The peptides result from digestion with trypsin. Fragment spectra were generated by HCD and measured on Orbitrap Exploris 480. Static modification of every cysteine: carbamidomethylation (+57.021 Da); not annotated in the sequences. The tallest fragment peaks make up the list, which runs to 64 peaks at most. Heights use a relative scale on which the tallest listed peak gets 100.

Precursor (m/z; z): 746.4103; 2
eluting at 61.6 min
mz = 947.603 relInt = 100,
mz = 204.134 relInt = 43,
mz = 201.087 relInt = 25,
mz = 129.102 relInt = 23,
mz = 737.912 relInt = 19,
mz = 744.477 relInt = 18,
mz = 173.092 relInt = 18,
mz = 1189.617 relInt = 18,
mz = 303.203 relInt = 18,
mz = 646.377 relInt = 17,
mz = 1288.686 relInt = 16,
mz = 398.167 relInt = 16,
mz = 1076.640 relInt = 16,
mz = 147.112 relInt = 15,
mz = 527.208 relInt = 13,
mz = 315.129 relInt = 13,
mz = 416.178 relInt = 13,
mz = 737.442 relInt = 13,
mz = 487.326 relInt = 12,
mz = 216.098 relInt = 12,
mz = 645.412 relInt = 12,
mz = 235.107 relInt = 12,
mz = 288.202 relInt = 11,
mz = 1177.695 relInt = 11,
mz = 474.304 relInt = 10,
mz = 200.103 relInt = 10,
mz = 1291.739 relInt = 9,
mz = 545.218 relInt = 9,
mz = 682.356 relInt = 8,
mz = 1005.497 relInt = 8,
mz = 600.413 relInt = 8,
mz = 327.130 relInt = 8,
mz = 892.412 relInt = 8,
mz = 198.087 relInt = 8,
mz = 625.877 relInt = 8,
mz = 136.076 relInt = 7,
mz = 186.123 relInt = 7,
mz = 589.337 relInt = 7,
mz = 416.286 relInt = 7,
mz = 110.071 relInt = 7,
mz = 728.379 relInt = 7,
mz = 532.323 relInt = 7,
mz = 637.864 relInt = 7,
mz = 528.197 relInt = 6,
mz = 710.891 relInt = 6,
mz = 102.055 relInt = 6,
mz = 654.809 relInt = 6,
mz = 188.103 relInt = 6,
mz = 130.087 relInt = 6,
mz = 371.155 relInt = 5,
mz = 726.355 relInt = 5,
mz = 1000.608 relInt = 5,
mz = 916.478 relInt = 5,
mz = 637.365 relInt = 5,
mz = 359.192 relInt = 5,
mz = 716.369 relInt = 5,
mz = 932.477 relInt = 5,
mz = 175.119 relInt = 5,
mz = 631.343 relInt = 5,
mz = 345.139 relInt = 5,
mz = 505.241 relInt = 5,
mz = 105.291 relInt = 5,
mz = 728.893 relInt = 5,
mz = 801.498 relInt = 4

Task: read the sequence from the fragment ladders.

The 2+ precursor at m/z 746.4103 corresponds to a neutral mass of 1490.806 Da.

The y-ion series, read from the C-terminus, with a start of 19.018 (water plus a proton):
y1 147.112: +128.094 = K
y2 204.134: +57.022 = G
y3 303.203: +99.069 = V
y4 416.286: +113.083 = L/I
y5 487.326: +71.040 = A
y6 600.413: +113.087 = L/I
y? 947.603: +347.190 = a gap of unknown composition
y? 1076.640: +129.037 = E
y? 1177.695: +101.055 = T
y? 1291.739: +114.044 = N
MH+ - last y ion: 200.07 = a mass that would fit A + E

b ladder, starting at 1.007 for a proton, read from the N-terminus:
b2 201.087: +200.080 = a mass that would fit A + E
b3 315.129: +114.042 = N
b4 416.178: +101.049 = T
b5 545.218: +129.040 = E
b? 892.412: +347.194 = a gap of unknown composition
b? 1005.497: +113.085 = L/I
b? 1189.617: +184.120 = a mass that would fit A + L/I
b? 1288.686: +99.069 = V
Subtracting water and the last b ion from MH+: 185.12 = a mass that would fit G + K

Partial sequence: (200.080 Da)NTE(347.194 Da)LALVGK. Any L could be I.

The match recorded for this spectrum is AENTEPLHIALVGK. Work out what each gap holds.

200.080 = AE (calculated 200.080)
347.194 = PLH (calculated 347.196)
Peptide mass: 1490.809 Da (calculated).

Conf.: 99%
Peak identities: E immonium (102.055), H immonium (110.071), y_1-H2O+ (129.102), y_1-NH3+ (130.087), y_1+ (147.112), a_2+ (173.092), y_2-H2O+ (186.123), int NT-CO (188.103), int NT-H2O (198.087), b_2+ (201.087), y_2+ (204.134), int NT (216.098), y_3+ (303.203), b_3+ (315.129), int ENT-H2O (327.130), int ENT (345.139), b_4-H2O+ (398.167), b_4+ (416.178), y_4+ (416.286), y_9++ (474.304), y_5+ (487.326), b_5-H2O+ (527.208), b_5-NH3+ (528.197), int PLHIA (532.323), b_5+ (545.218), y_6+ (600.413), y_12-H2O++ (637.365), y_12-NH3++ (637.864), y_12++ (646.377), y_13++ (710.891), b_8+ (892.412), y_9+ (947.603), b_9+ (1005.497), y_10+ (1076.640), y_11+ (1177.695), b_11+ (1189.617), b_12+ (1288.686), y_12+ (1291.739)